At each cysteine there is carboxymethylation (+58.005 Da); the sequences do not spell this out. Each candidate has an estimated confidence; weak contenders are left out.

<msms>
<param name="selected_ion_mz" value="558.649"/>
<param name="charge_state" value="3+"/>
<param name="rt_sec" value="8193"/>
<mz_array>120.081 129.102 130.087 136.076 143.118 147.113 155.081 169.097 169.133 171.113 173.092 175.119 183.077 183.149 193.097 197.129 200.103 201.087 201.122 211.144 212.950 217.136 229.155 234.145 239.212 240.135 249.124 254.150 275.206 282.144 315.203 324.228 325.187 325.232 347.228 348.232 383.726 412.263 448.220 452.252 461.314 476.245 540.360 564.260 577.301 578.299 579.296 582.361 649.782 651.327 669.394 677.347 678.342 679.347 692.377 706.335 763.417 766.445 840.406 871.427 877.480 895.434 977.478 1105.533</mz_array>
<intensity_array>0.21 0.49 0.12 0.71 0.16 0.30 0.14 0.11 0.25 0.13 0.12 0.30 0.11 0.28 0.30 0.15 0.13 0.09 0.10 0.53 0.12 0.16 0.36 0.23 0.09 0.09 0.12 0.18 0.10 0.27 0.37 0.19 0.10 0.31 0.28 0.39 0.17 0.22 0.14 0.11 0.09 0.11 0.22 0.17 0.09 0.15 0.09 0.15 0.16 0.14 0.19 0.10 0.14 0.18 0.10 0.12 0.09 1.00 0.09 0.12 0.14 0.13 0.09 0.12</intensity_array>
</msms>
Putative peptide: QKGPQGLAQPSGPLPAK, fairly confident, 90%
PTMs: none
Chemical formula: C74H124N22O22
Intensity explained: 29%
Backbone bonds with an ion: 5 of 16
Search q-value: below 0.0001
Protein match: Bassoon presynaptic cytomatrix protein (BSN, F6T4B8)
Species: Callithrix jacchus
Neutral mass: 1672.925 Da
Ions assigned: 120.081 b2-H2O^2+ | 129.102 y1-H2O | 130.087 y1-NH3 | 147.113 y1 | 201.122 y2-NH3 | 240.135 b2-NH3 | 315.203 y3 | 383.726 y8^2+ | 452.252 internal-PSGPL | 578.299 b6-H2O | 582.361 y6 | 669.394 y7 | 692.377 b7-NH3 | 766.445 y8 | 877.480 y9-NH3

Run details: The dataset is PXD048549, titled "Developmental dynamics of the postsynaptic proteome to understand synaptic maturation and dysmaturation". Species listed for the study: Callithrix jacchus and Mus musculus. Protease for the digest: trypsin. Spectra from Q Exactive HF-X, fragmentation method HCD.